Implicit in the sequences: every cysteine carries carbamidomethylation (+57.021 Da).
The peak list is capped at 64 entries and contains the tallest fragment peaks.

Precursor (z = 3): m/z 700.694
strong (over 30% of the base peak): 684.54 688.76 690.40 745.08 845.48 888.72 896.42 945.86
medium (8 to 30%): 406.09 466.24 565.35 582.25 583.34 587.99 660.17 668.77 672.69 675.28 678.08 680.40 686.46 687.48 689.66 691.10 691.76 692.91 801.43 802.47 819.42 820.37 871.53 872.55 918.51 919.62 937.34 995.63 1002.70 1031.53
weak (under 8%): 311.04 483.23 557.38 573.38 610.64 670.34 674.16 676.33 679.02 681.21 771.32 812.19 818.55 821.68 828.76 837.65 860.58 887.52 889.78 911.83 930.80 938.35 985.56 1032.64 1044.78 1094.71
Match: unknown
Precursor neutral mass: 2099.060 Da

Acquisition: Organism of origin: Mus musculus. Experimental condition: strain: 4T1; material: extracellular vesicles; treatment: vehicle (cremophor); time: 72 h; medium: EV-depleted medium with 5% FBS. The mass spectrometer used for acquisition was LTQ Orbitrap Elite. Low-resolution MS/MS; allow 0.5 m/z on fragment masses.